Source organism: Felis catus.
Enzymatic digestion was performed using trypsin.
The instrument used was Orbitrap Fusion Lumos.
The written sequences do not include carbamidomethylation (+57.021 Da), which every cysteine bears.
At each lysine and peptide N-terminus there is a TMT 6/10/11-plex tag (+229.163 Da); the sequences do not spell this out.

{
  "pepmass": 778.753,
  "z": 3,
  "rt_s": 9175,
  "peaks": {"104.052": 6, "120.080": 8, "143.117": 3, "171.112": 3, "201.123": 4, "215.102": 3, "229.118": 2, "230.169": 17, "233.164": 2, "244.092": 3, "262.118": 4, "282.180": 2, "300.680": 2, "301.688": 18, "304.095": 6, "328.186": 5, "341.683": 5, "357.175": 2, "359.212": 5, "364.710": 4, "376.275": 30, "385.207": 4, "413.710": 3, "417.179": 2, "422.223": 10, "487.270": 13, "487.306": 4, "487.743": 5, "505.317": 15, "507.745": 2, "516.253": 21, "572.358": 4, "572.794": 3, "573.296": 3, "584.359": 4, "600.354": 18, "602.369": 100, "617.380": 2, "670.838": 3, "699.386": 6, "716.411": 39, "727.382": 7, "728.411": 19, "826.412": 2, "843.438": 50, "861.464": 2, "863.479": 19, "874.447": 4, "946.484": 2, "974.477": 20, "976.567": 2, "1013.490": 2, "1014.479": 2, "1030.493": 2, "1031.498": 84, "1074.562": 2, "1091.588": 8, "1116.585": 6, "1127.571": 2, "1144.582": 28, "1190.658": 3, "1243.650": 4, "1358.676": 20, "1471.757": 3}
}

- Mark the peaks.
  - y1, 376.275
- y2, 505.317
- y3, 602.369
- y3 2+, 301.688
- y4, 716.411
- y5, 863.479
- y6, 976.567
- y7, 1091.588
- y8, 1190.658
- b1, 359.212
- b2, 487.270
- b3, 600.354
- b4, 728.411
- b5, 843.438
- b6, 974.477
- b7, 1031.498
- b8, 1144.582
- b9, 1243.650
- b10, 1358.676
- b11, 1471.757
- y2-H2O, 487.306
- y3-H2O, 584.359
- y4-NH3, 699.386
- y7-NH3, 1074.562
- b5-NH3, 826.412
- b7-H2O, 1013.490
- b7-NH3, 1014.479
- a3, 572.358
- a6, 946.484
- a8, 1116.585
- int(GL-CO), 143.117
- int(GL), 171.112
- int(DL-CO), 201.123
- int(VD), 215.102
- int(DL), 229.118
- int(QD), 244.092
- int(FN), 262.118
- int(DMG), 304.095
- int(LVD), 328.186
- int(LQD), 357.175
- int(GLVD), 385.207
- int(DMGL), 417.179
- immonium M, 104.052
- immonium F, 120.080
- intact tag, 230.169

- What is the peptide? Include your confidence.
  1. EQLQDMGLVDLFNPEK: 99%